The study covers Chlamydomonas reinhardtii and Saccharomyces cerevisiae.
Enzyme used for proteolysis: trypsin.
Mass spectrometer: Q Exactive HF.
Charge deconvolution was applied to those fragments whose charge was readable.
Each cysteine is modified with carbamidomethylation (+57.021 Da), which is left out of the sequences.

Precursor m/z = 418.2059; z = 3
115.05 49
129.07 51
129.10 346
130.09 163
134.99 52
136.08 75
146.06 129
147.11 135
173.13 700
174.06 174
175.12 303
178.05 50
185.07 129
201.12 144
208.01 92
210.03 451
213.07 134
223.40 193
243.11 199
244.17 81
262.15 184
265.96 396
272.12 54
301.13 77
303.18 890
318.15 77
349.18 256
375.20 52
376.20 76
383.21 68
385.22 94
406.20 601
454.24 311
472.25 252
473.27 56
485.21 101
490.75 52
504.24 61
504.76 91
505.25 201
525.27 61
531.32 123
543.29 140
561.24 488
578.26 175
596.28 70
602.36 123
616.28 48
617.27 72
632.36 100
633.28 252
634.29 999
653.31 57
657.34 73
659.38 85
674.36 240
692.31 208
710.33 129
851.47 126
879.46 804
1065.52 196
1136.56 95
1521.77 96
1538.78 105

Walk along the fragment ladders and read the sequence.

The precursor appears at m/z 418.2059 with charge 3+; its neutral mass is 1251.596 Da.

Take water plus a proton (19.018) as the start and read the y series from the C-terminus:
y1 175.12: +156.10 = R
y2 262.15: +87.03 = S
y3 349.18: +87.03 = S
y4 406.20: +57.02 = G
y5 596.28: +190.08 = W(+3.99)
y6 653.31: +57.03 = G
y7 710.33: +57.02 = G
Last y -> MH+ (whole peptide): 542.27 = an open gap

The b ladder begins at 1.007 (a proton) and is read from the N-terminus:
b(n) 385.22: +384.21 = an open gap
b(n) 472.25: +87.03 = S
b(n) 543.29: +71.04 = A
b(n) 657.34: +114.05 = a mass that would fit N, or G + G

Partial sequence: [384.21]SAGGW[Trp->Kynurenin]GSSR.

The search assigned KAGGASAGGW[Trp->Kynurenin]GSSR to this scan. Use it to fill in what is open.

384.21 Da is KAGGA, whose residues add up to 384.212.
Peptide mass: 1251.596 Da (calculated).

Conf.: 0.90
Fragment ions: y1 175.12; y2 262.15; y6-H2O^2 318.15; y3 349.18; b5 385.22; y4 406.20; b6-H2O 454.24; b6 472.25; b7 543.29; y5-H2O 578.26; y5 596.28; y6 653.31; b9 657.34; y7-H2O 692.31; y7 710.33